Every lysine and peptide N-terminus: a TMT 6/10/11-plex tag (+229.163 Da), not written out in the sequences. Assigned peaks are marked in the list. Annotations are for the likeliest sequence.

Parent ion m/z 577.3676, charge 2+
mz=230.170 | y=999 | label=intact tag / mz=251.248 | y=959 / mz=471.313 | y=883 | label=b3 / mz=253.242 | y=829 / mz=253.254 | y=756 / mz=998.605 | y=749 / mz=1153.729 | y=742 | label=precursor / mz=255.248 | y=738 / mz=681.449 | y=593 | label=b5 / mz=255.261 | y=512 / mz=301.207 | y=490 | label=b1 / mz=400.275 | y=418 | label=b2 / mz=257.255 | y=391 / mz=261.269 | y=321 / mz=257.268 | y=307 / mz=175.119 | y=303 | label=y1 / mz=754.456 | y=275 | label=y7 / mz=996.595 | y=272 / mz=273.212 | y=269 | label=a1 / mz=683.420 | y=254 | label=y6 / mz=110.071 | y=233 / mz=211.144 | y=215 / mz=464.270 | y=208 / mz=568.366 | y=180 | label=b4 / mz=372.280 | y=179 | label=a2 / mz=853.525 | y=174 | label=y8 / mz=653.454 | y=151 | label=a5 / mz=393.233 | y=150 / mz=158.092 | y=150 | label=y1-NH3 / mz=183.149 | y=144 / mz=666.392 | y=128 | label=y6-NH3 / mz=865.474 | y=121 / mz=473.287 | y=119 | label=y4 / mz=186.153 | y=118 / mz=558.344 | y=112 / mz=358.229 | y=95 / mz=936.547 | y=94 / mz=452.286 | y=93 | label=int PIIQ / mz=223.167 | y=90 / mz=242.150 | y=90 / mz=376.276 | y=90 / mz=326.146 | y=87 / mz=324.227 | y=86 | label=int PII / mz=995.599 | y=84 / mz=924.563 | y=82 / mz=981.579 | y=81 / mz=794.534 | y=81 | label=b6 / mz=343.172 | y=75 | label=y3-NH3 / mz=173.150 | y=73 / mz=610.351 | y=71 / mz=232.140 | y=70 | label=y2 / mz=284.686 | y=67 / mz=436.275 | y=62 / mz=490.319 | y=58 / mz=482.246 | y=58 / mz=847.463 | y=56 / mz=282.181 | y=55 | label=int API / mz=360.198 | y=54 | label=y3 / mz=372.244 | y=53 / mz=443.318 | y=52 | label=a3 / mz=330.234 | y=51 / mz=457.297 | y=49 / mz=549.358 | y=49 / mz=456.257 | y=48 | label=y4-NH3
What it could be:
* AVAPIIQGR (confidence 99%)
Modified residues: only the fixed ones
Molecular formula: C49[13C]4H93N14[15N]O13
Theoretical neutral mass: 1152.7182 Da
Intensity explained: 45%
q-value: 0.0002
Observed mass: 1152.721 Da

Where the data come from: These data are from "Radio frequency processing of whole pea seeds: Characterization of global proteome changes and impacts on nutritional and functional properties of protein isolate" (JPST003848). Sample origin: Lathyrus oleraceus subsp. oleraceus. Sample details: material: seed protein isolate. The protease used was trypsin. Spectra from Q Exactive.